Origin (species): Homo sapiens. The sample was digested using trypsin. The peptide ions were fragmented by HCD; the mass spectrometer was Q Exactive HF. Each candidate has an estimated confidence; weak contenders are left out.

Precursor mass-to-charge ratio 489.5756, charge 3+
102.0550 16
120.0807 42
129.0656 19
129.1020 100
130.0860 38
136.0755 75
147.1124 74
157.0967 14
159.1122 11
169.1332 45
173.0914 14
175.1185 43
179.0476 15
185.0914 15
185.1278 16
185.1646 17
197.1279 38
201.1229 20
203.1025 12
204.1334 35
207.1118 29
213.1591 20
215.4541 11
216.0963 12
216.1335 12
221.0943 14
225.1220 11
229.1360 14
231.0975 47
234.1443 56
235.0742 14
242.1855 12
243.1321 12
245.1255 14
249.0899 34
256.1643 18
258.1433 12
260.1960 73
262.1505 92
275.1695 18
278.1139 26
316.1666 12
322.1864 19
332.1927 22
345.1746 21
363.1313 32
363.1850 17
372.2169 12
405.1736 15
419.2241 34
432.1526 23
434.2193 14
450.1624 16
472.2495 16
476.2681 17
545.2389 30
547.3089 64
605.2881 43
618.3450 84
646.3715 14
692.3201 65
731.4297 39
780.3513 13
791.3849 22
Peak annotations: 147.11 [y1], 204.13 [y2], 275.17 [y3], 332.19 [y4], 419.22 [y5], 605.29 [y7], 692.32 [y8], 791.38 [y9], 235.07 [b2], 363.13 [b3], 450.16 [b4], 129.10 [y1-H2O], 130.09 [y1-NH3], 258.14 [y3-NH3], 432.15 [b4-H2O], 545.24 [b5-H2O], 216.10 [int SGA], 102.06 [imm(E)]
Rank 1: M(+15.99)SQSIIVSGESGAGK [0.99]
Molecular formula: C59H103N17O24S
Matched intensity: 33%
Bonds covered: 11 of 14
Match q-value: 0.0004
Protein match: Unconventional myosin-VI (MYO6, Q9UM54)
Residues: 143-157
Organism: Homo sapiens
Neutral mass: 1465.705 Da
Residues whose order the peaks leave open: M1-S2, G9-E10
Likely interfering peptide: M(+15.99)TIAALESK (2+, m/z 490.26): 234.14 [y2], 249.09 [b2], 363.19 [y3], 476.27 [y4], 547.31 [y5], 618.35 [y6], 731.43 [y7]